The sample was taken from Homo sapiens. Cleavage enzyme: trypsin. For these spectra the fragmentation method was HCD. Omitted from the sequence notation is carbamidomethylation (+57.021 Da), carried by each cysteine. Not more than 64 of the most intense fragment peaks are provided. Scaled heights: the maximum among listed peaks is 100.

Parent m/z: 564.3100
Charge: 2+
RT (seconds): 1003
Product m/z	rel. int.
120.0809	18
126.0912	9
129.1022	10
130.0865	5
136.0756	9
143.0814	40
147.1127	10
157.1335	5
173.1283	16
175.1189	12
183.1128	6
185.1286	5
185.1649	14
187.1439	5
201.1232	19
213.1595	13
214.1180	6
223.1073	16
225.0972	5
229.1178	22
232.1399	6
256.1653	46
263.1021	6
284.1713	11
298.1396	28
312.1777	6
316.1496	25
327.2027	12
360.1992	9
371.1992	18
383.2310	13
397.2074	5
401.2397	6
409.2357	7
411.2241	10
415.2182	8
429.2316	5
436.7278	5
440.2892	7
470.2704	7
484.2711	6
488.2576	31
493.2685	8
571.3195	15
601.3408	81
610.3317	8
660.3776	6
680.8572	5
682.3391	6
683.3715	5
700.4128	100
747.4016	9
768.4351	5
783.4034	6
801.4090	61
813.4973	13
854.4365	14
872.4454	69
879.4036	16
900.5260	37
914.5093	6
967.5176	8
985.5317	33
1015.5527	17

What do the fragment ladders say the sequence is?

The precursor at m/z 564.3100 with charge 2+ has a neutral mass of 1126.605 Da.

The y-ion series, read from the C-terminus, with a start of 19.018 (water plus a proton):
y1 147.1127: +128.0949 = K
y2 284.1713: +137.0586 = H
y3 371.1992: +87.0279 = S
y4 470.2704: +99.0712 = V
y5 571.3195: +101.0491 = T
y7 801.4090: +230.0895 = a gap consistent with E + T, or M + V
y8 872.4454: +71.0364 = A
y9 985.5317: +113.0863 = L/I
The gap from the last y ion to the whole peptide (MH+) is 142.08, which corresponds to possibly A + A

b fragments, read from the N-terminus, starting with one proton (1.007):
b ion 143.0814: +142.0741 = possibly A + A
b ion 256.1653: +113.0839 = L/I
b ion 327.2027: +71.0374 = A

Sequence with mass gaps: <gap 142.0741>LA<gap 230.0895>TVSHK. Each L may be isoleucine.

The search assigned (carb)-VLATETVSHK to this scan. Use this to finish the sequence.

The gap of 142.0741 is (carb)-V, calculated 142.074.
The gap of 230.0895 is TE, calculated 230.090.
Total: 1126.598 Da calculated, 1126.605 Da from the precursor.

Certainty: 90%
Fragment matches: 872.4454 y8 | 801.4090 y7 | 256.1653 b2 | 143.0814 b1 | 985.5317 y9 | 371.1992 y3 | 571.3195 y5 | 854.4365 y8-H2O | 327.2027 b3 | 284.1713 y2 | 129.1022 y1-H2O | 147.1127 y1 | 493.2685 y9++ | 967.5176 y9-H2O | 415.2182 internal LATE | 470.2704 y4 | 783.4034 y7-H2O | 436.7278 y8++ | 130.0865 y1-NH3